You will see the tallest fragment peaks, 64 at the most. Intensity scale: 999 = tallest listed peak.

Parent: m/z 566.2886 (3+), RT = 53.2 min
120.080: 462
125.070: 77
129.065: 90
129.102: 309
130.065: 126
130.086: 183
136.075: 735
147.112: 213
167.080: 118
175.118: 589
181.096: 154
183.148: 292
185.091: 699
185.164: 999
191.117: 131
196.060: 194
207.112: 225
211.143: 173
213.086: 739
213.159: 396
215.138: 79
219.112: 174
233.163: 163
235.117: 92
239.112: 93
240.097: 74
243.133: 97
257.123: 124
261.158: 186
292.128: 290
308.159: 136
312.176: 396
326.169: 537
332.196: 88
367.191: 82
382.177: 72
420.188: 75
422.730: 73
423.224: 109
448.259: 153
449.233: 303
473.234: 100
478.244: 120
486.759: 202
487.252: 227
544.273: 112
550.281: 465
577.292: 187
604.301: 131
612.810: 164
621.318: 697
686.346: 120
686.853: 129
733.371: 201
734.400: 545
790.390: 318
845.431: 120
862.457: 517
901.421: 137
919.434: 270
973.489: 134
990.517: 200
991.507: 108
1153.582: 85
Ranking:
  DPLFAYQQLATHHR: very high, 99%
PTMs: none
Molecular formula: C77H113N23O21
Precursor error: -2.5 ppm
Matched intensity: 68%
Bonds covered: 12 of 13
From protein: UDP-N-acetylmuramoyl-tripeptide--D-alanyl-D-alanine ligase (murF, A0A0K2G873)
Position in protein: 100-113
Measured neutral mass: 1695.844 Da
Order taken from the database: D1-P2
Assigned peaks:
213.09,b2
136.08,imm Y
185.09,a2
621.32,y5
175.12,y1
734.40,y6
326.17,b3
862.46,y7
550.28,y4
120.08,imm F
312.18,y2
449.23,y3
183.15,int(PL-CO)
292.13,int(YQ)
487.25,y8-NH3^2
486.76,y8-H2O^2
990.52,y8
577.29,y9^2
261.16,int(LF)
219.11,int(FA)
211.14,int(PL)
612.81,y10^2
233.16,int(LF-CO)
308.16,b3-H2O
973.49,y8-NH3
191.12,int(FA-CO)
686.85,y11^2 M+1
257.12,int(QQ)
845.43,y7-NH3
686.35,y11^2
544.27,b5
423.22,y7-NH3^2
473.23,b4
239.11,int(TH)
332.20,int(LFA)
1153.58,y9
420.19,int(YQQ)
422.73,y7-H2O^2
382.18,int(FAY)
Probably co-isolated: VLEGPGMGLMK, 2+, precursor 566.30. Ions: y1 147.11, b2 213.16, y4 448.26, y7 733.37, y8 790.39, y9 919.43

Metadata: The sample analysed here came from Nitrospira moscoviensis. Recorded for this sample: run type: fraction series; strain: M-1; genome: NZ_CP011801.1; material: cells; medium: NOB mineral salts medium with nitrite; setting: membrane bioreactor, steady state; extract: soluble protein fraction, high pH reversed-phase fractionated; fraction: high pH fraction 6. Digestion protease: trypsin. Data were collected on Q Exactive.